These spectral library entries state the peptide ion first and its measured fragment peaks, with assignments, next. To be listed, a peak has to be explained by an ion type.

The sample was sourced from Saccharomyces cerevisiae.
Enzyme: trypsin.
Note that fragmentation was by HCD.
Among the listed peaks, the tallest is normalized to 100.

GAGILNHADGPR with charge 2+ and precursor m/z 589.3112
mz=101.071 int=12 (a(2))
mz=110.072 int=12 (Imm-H)
mz=129.066 int=9 (b(2))
mz=175.120 int=14 (y(1))
mz=186.088 int=27 (b(3))
mz=271.178 int=48 (a(4))
mz=299.173 int=23 (b(4))
mz=326.663 int=14 (y(6)(2+))
mz=329.195 int=100 (y(3))
mz=375.173 int=7 (y(7)-NH3(2+))
mz=383.686 int=11 (y(7)(2+))
mz=431.712 int=7 (y(8)-NH3(2+))
mz=440.228 int=18 (y(8)(2+))
mz=444.223 int=9 (y(4))
mz=515.259 int=31 (y(5))
mz=525.280 int=15 (y(10)(2+))
mz=580.798 int=6 (p-NH3(2+))
mz=581.303 int=8 (p-NH3(2+) M+1)
mz=652.318 int=45 (y(6))
mz=749.334 int=10 (y(7)-NH3)
mz=766.362 int=66 (y(7))
mz=831.422 int=6 (b(9)-H2O)
mz=849.424 int=10 (b(9))
mz=862.417 int=9 (y(8)-NH3)
mz=879.447 int=74 (y(8))
mz=1049.561 int=8 (y(10))
Confidence: 99%